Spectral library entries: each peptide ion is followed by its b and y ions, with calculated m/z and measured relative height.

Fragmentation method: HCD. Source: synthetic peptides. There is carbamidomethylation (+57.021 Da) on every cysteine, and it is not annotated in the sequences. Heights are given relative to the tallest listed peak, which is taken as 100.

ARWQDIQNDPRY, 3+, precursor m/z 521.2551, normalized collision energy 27
182.081 : 5% "y1";
218.121 : 1% "y3²⁺";
228.146 : 4% "b2";
271.645 : 2% "b4²⁺";
329.159 : 14% "b5²⁺";
338.182 : 2% "y2";
385.701 : 4% "b6²⁺";
396.685 : 3% "y6²⁺";
414.225 : 2% "b3";
435.235 : 100% "y3";
449.730 : 2% "b7²⁺";
542.283 : 10% "b4";
550.262 : 4% "y4";
564.265 : 1% "b9²⁺";
657.310 : 81% "b5";
664.305 : 26% "y5";
770.394 : 22% "b6";
792.363 : 26% "y6";
898.453 : 5% "b7"

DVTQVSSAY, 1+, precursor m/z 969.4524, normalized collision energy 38
182.081 : 9% "y1";
215.103 : 100% "b2";
253.118 : 7% "y2";
316.150 : 34% "b3";
340.150 : 3% "y3";
427.182 : 6% "y4";
444.209 : 22% "b4";
526.251 : 4% "y5";
543.277 : 9% "b5"

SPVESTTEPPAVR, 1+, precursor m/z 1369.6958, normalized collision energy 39
175.119 : 26% "y1";
185.092 : 8% "b2";
274.187 : 3% "y2";
284.160 : 8% "b3";
345.224 : 1% "y3";
413.203 : 13% "b4";
442.277 : 7% "y4";
500.235 : 5% "b5";
539.330 : 100% "y5";
668.373 : 3% "y6";
769.420 : 2% "y7";
831.373 : 1% "b8";
870.468 : 2% "y8";
957.500 : 7% "y9";
1185.611 : 1% "y11"